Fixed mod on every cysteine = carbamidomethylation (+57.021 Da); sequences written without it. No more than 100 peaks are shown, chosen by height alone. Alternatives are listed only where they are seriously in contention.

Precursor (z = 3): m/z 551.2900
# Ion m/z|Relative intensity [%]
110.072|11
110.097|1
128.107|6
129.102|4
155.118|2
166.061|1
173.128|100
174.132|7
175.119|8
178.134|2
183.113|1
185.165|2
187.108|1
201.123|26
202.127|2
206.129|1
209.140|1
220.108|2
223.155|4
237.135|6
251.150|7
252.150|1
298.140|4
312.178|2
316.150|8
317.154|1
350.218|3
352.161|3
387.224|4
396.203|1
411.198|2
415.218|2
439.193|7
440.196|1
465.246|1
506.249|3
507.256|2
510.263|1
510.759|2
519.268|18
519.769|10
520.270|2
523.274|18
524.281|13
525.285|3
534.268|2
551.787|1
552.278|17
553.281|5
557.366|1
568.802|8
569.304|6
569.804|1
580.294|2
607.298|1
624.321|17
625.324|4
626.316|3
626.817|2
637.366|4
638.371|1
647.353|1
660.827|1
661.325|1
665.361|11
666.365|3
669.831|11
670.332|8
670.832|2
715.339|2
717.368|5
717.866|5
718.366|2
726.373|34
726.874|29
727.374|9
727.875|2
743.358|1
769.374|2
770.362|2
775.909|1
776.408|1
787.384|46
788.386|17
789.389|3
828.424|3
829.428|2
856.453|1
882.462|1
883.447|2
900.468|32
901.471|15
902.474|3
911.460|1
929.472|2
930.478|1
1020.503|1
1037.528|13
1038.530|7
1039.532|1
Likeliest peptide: TVLSDVHLYTPNHR
Estimated probability: 0.99
Other contenders: none in contention
Modified residues: none
Molecular formula: C73H114N22O22
Share of listed intensity explained: 86%
Bonds covered: 12 of 13
From protein: Methyltransferase-like protein 22 (METTL22, Q9BUU2)
Protein positions: 19-32
Organism: Homo sapiens
Residues whose order the peaks leave open: P11-N12
Interpreted peaks: imm. H = 110.072, a2 = 173.128, a2 M+1 = 174.132, y1 = 175.119, b2-18 = 183.113, b2 = 201.123, b2 M+1 = 202.127, internal VH-28 = 209.140, internal HL-28 = 223.155, internal VH = 237.135, internal HL = 251.150, internal LSD-18 = 298.140, y2 = 312.178, internal LSD = 316.150, internal LSD M+1 = 317.154, internal VHL = 350.218, internal DVH = 352.161, internal VLSD = 415.218, internal SDVH = 439.193, internal SDVH M+1 = 440.196, internal DVHL = 465.246, y4-17 = 506.249, y8-18^2 = 510.263, y8-17^2 = 510.759, y8^2 = 519.268, y8^2 M+1 = 519.769, y8^2 M+2 = 520.270, y4 = 523.274, y4 M+1 = 524.281, y4 M+2 = 525.285, y9^2 = 568.802, y9^2 M+1 = 569.304, y9^2 M+2 = 569.804, y5-17 = 607.298, y5 = 624.321, y5 M+1 = 625.324, y10^2 = 626.316, y10^2 M+1 = 626.817, y11-18^2 = 660.827, y11-18^2 M+1 = 661.325, y11^2 = 669.831, y11^2 M+1 = 670.332, y11^2 M+2 = 670.832, y12-18^2 = 717.368, y12-18^2 M+1 = 717.866, y12-18^2 M+2 = 718.366, y12^2 = 726.373, y12^2 M+1 = 726.874, y12^2 M+2 = 727.374, y12^2 M+3 = 727.875, y6-18 = 769.374, y6-17 = 770.362, y13^2 = 775.909, y13^2 M+1 = 776.408, y6 = 787.384, y6 M+1 = 788.386, y6 M+2 = 789.389, y7-18 = 882.462, y7-17 = 883.447, y7 = 900.468, y7 M+1 = 901.471, y7 M+2 = 902.474, y8-17 = 1020.503, y8 = 1037.528, y8 M+1 = 1038.530, y8 M+2 = 1039.532

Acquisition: Sampled organism(s): Homo sapiens. The experiment used HCD for fragmentation.